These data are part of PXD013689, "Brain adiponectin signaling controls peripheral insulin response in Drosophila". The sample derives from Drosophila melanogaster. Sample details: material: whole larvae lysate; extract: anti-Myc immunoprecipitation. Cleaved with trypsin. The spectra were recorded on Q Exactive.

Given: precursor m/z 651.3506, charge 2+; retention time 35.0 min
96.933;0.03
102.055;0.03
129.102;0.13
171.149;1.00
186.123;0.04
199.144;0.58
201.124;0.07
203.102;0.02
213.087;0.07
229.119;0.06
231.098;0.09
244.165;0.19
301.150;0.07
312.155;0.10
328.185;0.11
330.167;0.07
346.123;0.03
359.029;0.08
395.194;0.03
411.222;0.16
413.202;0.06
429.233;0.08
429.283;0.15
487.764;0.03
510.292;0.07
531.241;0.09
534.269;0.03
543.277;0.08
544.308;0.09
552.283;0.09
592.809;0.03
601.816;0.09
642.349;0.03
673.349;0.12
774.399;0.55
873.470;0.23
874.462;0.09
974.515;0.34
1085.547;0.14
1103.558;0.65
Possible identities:
1) VVETVTEDGKPK 99%
Modified residues: none
Theoretical neutral mass: 1300.6874 Da
Share of listed intensity explained: 94%
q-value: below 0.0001
Protein: Titin (sls, Q9I7U4)
Neutral mass: 1300.687 Da
Residues whose order the peaks leave open: G9-K10, P11-K12
Peak identities:
- Imm-E, 102.055
- y1-18, 129.102
- a2, 171.149
- GK internal, 186.123
- b2, 199.144
- TV internal, 201.124
- ET-28 internal, 203.102
- ET-18 internal, 213.087
- VE internal, 229.119
- ET internal, 231.098
- y2, 244.165
- DGK internal, 301.150
- VET-18 internal, 312.155
- b3, 328.185
- VET internal, 330.167
- TED internal, 346.123
- b4-18, 411.222
- b4, 429.233
- y4, 429.283
- y9^2+, 487.764
- b5-18, 510.292
- y10-18^2+, 543.277
- y5, 544.308
- y10^2+, 552.283
- y11-18^2+, 592.809
- y11^2+, 601.816
- parent-18^2+, 642.349
- y6, 673.349
- y7, 774.399
- y8, 873.470
- y9, 974.515
- y10-18, 1085.547
- y10, 1103.558